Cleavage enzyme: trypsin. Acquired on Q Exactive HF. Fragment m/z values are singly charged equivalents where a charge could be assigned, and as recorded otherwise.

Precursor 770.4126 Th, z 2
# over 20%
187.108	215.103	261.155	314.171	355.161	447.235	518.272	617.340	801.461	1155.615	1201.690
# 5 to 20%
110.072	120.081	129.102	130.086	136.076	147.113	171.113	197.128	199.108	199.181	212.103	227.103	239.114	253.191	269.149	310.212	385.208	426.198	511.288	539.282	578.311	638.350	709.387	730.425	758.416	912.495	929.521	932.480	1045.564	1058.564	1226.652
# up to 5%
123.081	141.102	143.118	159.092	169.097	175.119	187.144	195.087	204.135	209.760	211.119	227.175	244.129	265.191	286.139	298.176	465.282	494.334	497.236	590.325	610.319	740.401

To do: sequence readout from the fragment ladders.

Precursor (2+) at m/z 770.4126: neutral mass 1538.811 Da.

Starting from water plus a proton (19.018), the y series reads from the C-terminus:
y1 147.113: +128.095 = K
y2 204.135: +57.022 = G
y3 261.155: +57.020 = G
y4 447.235: +186.080 = W
y5 518.272: +71.037 = A
y6 617.340: +99.068 = V
y7 730.425: +113.085 = L/I
y8 801.461: +71.036 = A
y9 929.521: +128.060 = Q
y10 1058.564: +129.043 = E
y11 1155.615: +97.051 = P
y12 1226.652: +71.037 = A
Last y ion to MH+: 313.17 = a gap (residues unknown)

b ions: N-terminus first, starting mass one proton (1.007):
b2 215.103: +214.096 = tentatively D + V, order unknown
b3 314.171: +99.068 = V
b4 385.208: +71.037 = A

Putting the steps together: (214.096 Da)VAPEQALVAWGGK. This is not a full sequence. L = Leu or Ile.

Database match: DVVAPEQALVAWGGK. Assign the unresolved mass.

DV accounts for the 214.096 gap (calc. 214.095).
Peptide mass: 1538.809 Da (calculated).

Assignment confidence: confident
Marked peaks:
129.102: y1-H2O
130.086: y1-NH3
141.102: internal AP-CO
143.118: internal VA-CO
147.113: y1
159.092: imm. W
169.097: internal AP
171.113: internal VA
187.108: a2
199.108: internal PE-CO
204.135: y2
215.103: b2
227.103: internal PE
244.129: y3-NH3
261.155: y3
314.171: b3
355.161: internal PEQ
385.208: b4
426.198: internal APEQ
447.235: y4
518.272: y5
539.282: internal PEQAL
578.311: y11^2
617.340: y6
638.350: internal PEQALV
730.425: y7
801.461: y8
912.495: y9-NH3
929.521: y9
1058.564: y10
1155.615: y11
1226.652: y12